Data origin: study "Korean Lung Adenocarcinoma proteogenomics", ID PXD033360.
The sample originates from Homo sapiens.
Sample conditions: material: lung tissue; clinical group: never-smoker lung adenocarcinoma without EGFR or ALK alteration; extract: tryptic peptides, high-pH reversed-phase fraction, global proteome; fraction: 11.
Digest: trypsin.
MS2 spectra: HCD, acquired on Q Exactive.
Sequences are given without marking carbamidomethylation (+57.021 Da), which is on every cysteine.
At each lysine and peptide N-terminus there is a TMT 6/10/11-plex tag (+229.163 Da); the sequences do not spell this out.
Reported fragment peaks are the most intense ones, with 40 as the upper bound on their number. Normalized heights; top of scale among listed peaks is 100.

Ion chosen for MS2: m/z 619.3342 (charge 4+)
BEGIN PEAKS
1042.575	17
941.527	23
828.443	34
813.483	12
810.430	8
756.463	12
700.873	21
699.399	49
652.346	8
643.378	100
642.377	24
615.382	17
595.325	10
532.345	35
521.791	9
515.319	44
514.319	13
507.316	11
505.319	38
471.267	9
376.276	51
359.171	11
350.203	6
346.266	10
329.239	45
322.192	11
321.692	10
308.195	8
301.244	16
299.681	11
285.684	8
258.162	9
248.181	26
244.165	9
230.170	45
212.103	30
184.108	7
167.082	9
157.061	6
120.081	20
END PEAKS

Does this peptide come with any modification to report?
Nope.

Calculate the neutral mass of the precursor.
M = (m/z − 1.00728) × 4 = 2473.308 Da.

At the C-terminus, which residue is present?
K = lysine.

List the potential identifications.
VWQLGSSSPNFTLEGHEK - 99%

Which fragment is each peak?
- imm(F), 120.081
- internal PN-CO, 184.108
- internal PN, 212.103
- whole tag, 230.170
- a1, 301.244
- y3^2+, 321.692
- b1, 329.239
- y4^2+, 350.203
- internal PNF, 359.171
- y1, 376.276
- y6^2+, 471.267
- y2, 505.319
- b2, 515.319
- y7^2+, 521.791
- y8^2+, 595.325
- a3, 615.382
- y3, 642.377
- b3, 643.378
- y9^2+, 652.346
- y4, 699.399
- y10^2+, 700.873
- b4, 756.463
- y5-H2O, 810.430
- b5, 813.483
- y5, 828.443
- y6, 941.527
- y7, 1042.575